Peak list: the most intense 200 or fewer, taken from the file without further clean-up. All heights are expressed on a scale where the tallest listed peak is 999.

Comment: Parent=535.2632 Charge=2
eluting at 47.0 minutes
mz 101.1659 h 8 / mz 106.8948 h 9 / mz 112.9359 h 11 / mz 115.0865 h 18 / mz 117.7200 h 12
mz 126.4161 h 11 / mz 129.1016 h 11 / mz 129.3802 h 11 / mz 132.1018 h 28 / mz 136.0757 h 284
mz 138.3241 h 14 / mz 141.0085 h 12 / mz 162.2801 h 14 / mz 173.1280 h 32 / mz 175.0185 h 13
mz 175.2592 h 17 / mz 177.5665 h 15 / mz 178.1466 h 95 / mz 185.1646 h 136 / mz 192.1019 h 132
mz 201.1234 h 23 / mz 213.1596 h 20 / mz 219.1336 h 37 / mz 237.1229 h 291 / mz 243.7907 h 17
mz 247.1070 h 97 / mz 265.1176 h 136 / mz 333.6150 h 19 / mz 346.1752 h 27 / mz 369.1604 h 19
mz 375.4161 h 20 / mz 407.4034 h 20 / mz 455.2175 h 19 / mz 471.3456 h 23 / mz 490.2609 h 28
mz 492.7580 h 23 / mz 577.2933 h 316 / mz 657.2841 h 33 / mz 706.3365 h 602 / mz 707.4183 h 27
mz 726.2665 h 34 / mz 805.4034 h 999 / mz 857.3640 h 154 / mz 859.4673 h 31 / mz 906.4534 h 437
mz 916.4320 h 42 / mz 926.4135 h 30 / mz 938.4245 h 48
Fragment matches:
132.1018	y1 +L
219.1336	y2 +S
490.2609	y4 +RD
577.2933	y5 +S
706.3365	y6 +E
805.4034	y7 +V
906.4534	y8 +T
265.1176	b2 +YT
938.4245	b8
201.1234	y2-H2O
247.1070	b2-H2O
346.1752	b3-H2O
237.1229	a2
136.0757	imm(Y)
Proposed sequence: YTVESRDSL (0.99)
Molecular formula: C45H72N12O18; Explained intensity: 75%; Bonds covered: 7 of 8; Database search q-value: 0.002; Protein match: Oxidation resistance protein 1 (OXR1, Q8N573); Location: 101-109; Organism: Homo sapiens; Residues the ladder does not order: R6-D7

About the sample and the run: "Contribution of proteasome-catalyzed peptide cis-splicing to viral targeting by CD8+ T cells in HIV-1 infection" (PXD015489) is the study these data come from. The sample is from Homo sapiens. Experimental condition: strain: CD4.221 HLA-C*03:03 transfectant; material: B cell line cells; treatment: HIV-1 NL4-3 infection; extract: HLA class I-bound peptides (W6/32 immunoprecipitation). No digest: the peptides were measured without adding a protease. MS instrument: Orbitrap Fusion Lumos.